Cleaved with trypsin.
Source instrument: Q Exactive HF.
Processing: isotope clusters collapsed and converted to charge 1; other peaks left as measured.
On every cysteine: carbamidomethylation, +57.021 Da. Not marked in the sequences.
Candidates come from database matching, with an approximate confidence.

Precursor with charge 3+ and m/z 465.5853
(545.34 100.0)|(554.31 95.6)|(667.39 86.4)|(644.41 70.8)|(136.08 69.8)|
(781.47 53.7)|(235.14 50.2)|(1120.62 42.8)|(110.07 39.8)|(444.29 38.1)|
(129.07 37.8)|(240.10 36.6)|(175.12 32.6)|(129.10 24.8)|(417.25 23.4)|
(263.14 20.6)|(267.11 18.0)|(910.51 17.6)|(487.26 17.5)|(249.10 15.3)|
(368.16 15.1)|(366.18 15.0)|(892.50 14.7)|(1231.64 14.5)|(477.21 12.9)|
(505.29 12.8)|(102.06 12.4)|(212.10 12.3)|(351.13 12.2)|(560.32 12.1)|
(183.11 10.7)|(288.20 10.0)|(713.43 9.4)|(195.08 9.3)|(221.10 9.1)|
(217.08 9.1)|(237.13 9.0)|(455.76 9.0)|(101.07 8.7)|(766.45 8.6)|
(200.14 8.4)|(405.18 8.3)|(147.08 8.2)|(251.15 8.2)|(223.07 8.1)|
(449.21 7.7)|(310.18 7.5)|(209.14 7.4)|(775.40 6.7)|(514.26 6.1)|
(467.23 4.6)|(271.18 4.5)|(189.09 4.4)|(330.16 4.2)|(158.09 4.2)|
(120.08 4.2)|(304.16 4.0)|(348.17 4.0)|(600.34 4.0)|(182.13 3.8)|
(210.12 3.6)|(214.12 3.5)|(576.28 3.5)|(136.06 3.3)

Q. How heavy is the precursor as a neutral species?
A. The expression (m/z − 1.00728) × 3 evaluates to 1393.734 Da.

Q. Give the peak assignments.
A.
175.12  y1 +R
288.20  y2 +L
444.29  y4 +GV
545.34  y5 +T
644.41  y6 +V
781.47  y7 +H
910.51  y8 +E
455.76  y8 2+
505.29  y9 2+ +V
158.09  y1-NH3
271.18  y2-NH3
892.50  y8-H2O
1120.62  y10-NH3
560.32  y10-H2O 2+
240.10  b2-H2O
368.16  b3-H2O
467.23  b4-H2O
102.06  a1
209.14  internal HV-CO
237.13  internal HV
249.10  internal EH-H2O
267.11  internal EH
348.17  internal VEH-H2O
366.18  internal VEH
101.07  Q immonium
110.07  H immonium

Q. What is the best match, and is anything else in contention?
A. EQQVEHVTGVLR, 99%

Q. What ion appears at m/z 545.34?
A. The peak at m/z 545.34 is the ion y5, which here means the last 5 residues (TGVLR), charge 1+.

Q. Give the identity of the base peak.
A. Ion y5 is the peak at m/z 545.34: the last 5 residues (TGVLR), charge 1+.

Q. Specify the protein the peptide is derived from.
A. ATP citrate synthase (VDGE_06973, A0A444SB98), residues 149 to 160; the same sequence is also encoded elsewhere (other genes: 1).